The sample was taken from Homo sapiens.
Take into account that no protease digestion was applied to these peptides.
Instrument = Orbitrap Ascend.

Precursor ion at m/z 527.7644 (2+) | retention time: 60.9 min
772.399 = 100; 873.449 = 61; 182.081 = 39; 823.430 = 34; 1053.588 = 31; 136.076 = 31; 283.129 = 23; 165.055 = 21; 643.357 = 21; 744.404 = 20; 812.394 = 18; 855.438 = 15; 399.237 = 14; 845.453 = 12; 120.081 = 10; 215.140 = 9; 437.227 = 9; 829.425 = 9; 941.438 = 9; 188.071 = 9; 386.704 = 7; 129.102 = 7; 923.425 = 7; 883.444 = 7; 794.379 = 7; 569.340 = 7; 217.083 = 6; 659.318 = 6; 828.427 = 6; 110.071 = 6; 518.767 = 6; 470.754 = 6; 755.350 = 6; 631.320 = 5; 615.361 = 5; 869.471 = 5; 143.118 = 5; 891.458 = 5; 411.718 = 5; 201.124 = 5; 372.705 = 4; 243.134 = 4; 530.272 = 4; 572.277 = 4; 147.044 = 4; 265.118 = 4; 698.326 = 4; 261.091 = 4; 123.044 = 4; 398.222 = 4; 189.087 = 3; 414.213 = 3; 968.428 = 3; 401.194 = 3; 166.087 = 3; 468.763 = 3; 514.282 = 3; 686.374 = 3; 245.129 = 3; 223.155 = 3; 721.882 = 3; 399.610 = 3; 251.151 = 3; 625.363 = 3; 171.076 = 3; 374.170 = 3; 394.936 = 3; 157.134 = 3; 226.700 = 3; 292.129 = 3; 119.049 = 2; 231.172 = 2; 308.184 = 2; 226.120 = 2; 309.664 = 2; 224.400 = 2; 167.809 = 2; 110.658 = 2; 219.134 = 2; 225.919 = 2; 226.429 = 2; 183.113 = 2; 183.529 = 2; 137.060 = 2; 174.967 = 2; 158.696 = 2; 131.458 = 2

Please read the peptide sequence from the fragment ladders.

The precursor at m/z 527.7644 with charge 2+ has a neutral mass of 1053.514 Da.

y series, C-terminal end first, starting from the mass of water plus a proton (19.018):
y1 182.081: +163.063 = Y
y2 283.129: +101.048 = T
y ion 812.394: +529.265 = unidentified residues
y ion 941.438: +129.044 = E
Step from the final y ion to the whole peptide (MH+): 113.08 = L/I

We read the b series from the N-terminus, starting from a proton (1.007):
b2 243.134: +242.127 = maybe E + L/I, or K + N; order not shown
b3 399.237: +156.103 = R
b5 643.357: +244.120 = maybe F + P, or L/I + M; order not shown
b6 772.399: +129.042 = E
b7 873.449: +101.050 = T
The whole peptide (MH+ - H2O) lies 163.06 above the last b ion, matching Y

Together the steps give LER<244.120>ETY, with each open stretch written as its mass. L = Leu or Ile.

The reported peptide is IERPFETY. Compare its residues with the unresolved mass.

The gap of 244.120 is PF, calculated 244.121.
The whole peptide comes to 1053.513 Da, against 1053.514 measured.

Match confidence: 99%
Ions assigned:
imm F 120.08
imm Y 136.08
y1 182.08
a2 215.14
b2 243.13
PF internal 245.13
y2-H2O 265.12
y2 283.13
PFE internal 374.17
b6++ 386.70
b3 399.24
b7++ 437.23
ERPF internal 530.27
a5 615.36
b5 643.36
a6 744.40
b6 772.40
y6-H2O 794.38
y6 812.39
a7 845.45
b7-H2O 855.44
b7 873.45
y7-H2O 923.43
y7 941.44